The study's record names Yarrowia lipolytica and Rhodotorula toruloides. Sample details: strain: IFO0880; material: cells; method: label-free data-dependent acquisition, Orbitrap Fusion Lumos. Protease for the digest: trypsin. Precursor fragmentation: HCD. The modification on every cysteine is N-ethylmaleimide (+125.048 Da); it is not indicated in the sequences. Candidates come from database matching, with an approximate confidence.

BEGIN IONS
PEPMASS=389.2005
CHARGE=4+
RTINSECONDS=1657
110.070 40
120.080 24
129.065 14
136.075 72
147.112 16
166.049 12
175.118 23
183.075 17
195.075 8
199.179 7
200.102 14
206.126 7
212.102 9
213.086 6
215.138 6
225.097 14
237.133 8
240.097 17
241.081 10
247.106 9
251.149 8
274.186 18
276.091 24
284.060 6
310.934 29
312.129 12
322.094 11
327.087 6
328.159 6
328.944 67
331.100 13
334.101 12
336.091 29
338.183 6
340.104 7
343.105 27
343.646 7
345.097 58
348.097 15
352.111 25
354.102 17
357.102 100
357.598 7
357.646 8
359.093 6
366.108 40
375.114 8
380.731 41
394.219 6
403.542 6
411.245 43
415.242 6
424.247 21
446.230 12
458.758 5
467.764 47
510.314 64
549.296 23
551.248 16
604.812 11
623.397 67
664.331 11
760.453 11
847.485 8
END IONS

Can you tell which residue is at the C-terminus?
Arginine, R.

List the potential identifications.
{"AQQEYSSHLVHVR": "99%"}

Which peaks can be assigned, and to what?
immonium Y (136.075), y5 (623.397), y4 (510.314), y8^2 (467.764), y3 (411.245), y6^2 (380.731), immonium H (110.070), y1 (175.118), y9^2 (549.296), y7^2 (424.247), y2 (274.186), b2-NH3 (183.075), b2 (200.102), int(SH) (225.097), int(SSH) (312.129), y6 (760.453), y10-H2O^2 (604.812), int(HL) (251.149), int(VH) (237.133), y7 (847.485), y3^2 (206.126), y7-H2O^2 (415.242), y3-NH3 (394.219), b3 (328.159), int(SHL) (338.183), y8-H2O^2 (458.758)